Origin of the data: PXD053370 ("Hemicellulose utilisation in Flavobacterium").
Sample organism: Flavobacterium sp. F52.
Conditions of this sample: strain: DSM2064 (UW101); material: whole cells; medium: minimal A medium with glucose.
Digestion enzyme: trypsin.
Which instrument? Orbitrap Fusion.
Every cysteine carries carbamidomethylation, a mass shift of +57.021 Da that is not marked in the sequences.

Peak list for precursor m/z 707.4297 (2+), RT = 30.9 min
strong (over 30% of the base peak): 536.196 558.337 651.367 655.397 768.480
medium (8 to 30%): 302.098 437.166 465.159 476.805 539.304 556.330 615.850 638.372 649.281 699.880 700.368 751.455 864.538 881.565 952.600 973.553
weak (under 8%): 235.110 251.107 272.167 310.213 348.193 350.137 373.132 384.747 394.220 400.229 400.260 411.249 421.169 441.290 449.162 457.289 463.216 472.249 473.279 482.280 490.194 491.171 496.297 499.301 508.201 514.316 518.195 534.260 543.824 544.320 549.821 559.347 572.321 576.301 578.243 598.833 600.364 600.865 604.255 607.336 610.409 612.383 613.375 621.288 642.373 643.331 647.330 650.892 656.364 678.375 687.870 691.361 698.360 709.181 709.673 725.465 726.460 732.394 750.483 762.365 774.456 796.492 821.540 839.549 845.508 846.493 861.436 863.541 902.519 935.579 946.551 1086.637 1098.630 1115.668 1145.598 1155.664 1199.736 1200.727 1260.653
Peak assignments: 774.456 is y6, 845.508 is y7 +A, 902.519 is y8 +G, 973.553 is y9 +A, 1086.637 is y10 +I, 543.824 is y10^2, 1199.736 is y11 +I, 600.364 is y11^2, 650.892 is y12^2 +T, 796.492 is b8, 642.373 is y12-NH3^2, 310.213 is b3-H2O, 600.865 is y11^2 13C
Potential peptides:
#1 ITIIAGARPNFIK (0.90)
Chemical formula: C66H112N18O16 | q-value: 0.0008